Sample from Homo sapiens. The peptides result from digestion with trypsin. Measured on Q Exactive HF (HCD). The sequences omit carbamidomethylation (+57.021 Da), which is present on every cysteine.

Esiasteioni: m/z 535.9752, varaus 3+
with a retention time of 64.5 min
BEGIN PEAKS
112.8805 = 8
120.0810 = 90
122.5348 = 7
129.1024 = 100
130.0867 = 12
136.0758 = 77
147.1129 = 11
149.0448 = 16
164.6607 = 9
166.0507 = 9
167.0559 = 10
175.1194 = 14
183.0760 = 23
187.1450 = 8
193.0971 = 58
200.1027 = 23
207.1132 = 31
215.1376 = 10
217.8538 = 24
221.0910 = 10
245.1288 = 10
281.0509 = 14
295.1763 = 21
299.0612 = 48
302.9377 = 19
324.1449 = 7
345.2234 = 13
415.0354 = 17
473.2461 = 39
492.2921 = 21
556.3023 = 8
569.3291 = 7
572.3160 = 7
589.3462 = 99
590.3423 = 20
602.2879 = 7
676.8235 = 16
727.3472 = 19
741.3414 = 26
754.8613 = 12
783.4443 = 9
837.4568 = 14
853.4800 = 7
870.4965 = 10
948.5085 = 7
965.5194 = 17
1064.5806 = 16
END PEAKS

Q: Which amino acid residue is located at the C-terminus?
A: Arginine (R).

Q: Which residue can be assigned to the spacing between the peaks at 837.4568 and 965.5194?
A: A difference of 128.0626 is observed; it matches glutamine (Q), residue mass 128.0586.

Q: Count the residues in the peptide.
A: It contains 14 residues.

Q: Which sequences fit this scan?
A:
  AQTLKVQTFPFLGR (prob. 99%)

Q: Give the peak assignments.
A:
  120.0810 imm. F
  175.1194 y1
  183.0760 b2-NH3
  200.1027 b2
  295.1763 y5++
  345.2234 y3
  492.2921 y4
  572.3160 y5-NH3
  589.3462 y5
  837.4568 y7
  853.4800 b8-NH3
  870.4965 b8
  965.5194 y8
  1064.5806 y9

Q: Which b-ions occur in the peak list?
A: b2 and b8.